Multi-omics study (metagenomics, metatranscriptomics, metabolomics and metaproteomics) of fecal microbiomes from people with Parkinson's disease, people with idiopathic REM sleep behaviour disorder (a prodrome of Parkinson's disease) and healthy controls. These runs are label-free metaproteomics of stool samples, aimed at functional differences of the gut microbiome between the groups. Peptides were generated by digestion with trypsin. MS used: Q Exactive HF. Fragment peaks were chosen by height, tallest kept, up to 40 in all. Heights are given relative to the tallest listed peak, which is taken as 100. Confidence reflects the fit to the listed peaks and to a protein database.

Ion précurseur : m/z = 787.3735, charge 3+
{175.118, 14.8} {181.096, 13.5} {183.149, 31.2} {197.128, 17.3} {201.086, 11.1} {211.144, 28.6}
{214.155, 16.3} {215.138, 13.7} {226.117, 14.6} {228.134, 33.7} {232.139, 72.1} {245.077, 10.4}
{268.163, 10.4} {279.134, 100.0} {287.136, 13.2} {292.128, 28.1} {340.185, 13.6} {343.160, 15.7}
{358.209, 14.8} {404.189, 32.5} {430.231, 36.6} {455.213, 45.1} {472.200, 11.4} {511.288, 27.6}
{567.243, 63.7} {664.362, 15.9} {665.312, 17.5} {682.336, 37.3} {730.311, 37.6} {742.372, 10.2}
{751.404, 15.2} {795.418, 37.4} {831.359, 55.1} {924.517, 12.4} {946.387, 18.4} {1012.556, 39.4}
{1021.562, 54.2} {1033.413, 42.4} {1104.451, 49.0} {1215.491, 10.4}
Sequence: GIPLEDLNIYQASDTYYGDGR
Probability: 99%
Modified residues: none
Chemical formula: C104H154N26O37
Calculated mass: 2359.0968 Da
Intensity explained: 48%
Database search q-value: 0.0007
Neutral mass: 2359.099 Da
Peaks accounted for: 175.118 -> y1, 232.139 -> y2, 268.163 -> b3, 287.136 -> internal QAS, 340.185 -> internal PLE, 343.160 -> internal DLN, 404.189 -> y4, 455.213 -> internal PLED, 472.200 -> internal EDLN, 567.243 -> y5, 682.336 -> internal PLEDLN, 730.311 -> y6, 831.359 -> y7, 946.387 -> y8, 1033.413 -> y9, 1104.451 -> y10, 1215.491 -> y11-NH3